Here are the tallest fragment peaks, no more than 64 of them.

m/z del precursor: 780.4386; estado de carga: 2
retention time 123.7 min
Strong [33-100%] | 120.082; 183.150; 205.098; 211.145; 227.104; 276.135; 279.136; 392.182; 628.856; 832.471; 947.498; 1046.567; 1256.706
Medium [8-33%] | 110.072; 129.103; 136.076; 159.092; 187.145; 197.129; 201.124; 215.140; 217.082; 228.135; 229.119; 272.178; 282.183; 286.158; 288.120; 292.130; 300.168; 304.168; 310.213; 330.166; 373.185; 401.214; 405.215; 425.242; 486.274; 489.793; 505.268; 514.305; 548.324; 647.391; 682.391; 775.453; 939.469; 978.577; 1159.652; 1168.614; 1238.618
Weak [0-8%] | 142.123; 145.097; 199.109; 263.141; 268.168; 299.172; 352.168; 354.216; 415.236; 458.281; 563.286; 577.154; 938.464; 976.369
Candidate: FGVPLVDGGAVRLPY (0.99)
Mods: none
Molecular formula: C74H114N18O19
Theoretical neutral mass: 1558.8508 Da
Precursor error: +7.6 ppm
Intensity explained: 61%
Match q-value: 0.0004
From protein: Uncharacterized protein (NEMVEDRAFT_v1g175175, A7SWZ6)
Species: Nematostella vectensis
Measured neutral mass: 1558.863 Da
Fragment assignments:
  279.136 y2
  548.324 y4
  647.391 y5
  775.453 y7
  832.471 y8
  947.498 y9
  1046.567 y10
  1159.652 y11
  1256.706 y12
  628.856 y12(2+)
  205.098 b2
  304.168 b3
  514.305 b5
  286.158 b3-18
  183.150 int(PL-28)
  197.129 int(VP)
  211.145 int(PL)
  228.135 int(GAV)
  310.213 int(VPL)
  425.242 int(PLVD)
  120.082 F immonium
  136.076 Y immonium

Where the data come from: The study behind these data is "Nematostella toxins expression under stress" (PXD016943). The sample is from Nematostella vectensis. Enzymatic digestion was performed using trypsin. MS2 spectra: HCD, acquired on Q Exactive.